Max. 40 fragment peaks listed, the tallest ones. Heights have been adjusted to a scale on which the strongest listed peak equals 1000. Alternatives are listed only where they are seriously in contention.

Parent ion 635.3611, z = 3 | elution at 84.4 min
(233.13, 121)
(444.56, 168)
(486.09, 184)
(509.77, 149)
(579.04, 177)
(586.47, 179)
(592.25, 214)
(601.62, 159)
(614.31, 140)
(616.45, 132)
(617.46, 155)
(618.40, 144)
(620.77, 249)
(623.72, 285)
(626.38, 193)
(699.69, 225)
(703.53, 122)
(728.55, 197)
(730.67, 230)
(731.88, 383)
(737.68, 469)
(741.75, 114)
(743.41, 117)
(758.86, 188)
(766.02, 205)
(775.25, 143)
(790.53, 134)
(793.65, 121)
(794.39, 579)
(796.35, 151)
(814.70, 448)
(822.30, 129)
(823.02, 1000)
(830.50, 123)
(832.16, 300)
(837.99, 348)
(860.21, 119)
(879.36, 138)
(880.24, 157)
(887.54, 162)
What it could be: {"FLNQRVEINSSIKVEK": 0.99}
Modified residues: none
Calculated monoisotopic mass: 1903.0527 Da
Precursor mass error: +4.6 ppm
Backbone bonds with an ion: 6 of 15
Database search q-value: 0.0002
Observed mass: 1903.061 Da
Ions assigned:
y5 616.45
y6 703.53
y7 790.53
y9++ 509.77
y11++ 623.72
b7 887.54
b10++ 601.62
b14++ 814.70
a2 233.13
y15++ or b15++ 879.36

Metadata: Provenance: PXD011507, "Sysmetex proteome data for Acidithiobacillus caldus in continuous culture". Species sampled: Acidithiobacillus caldus. Sample details: strain: DSM 8584; genome: GCF_000175575.2; setting: axenic continuous culture, 38 °C; medium: Mackintosh basal salt medium with 5 mM potassium tetrathionate, pH 2.0. Digest: trypsin. Spectra were acquired by CID fragmentation; the instrument was LTQ Orbitrap Elite. Expect fragment mass errors of up to 0.5 m/z.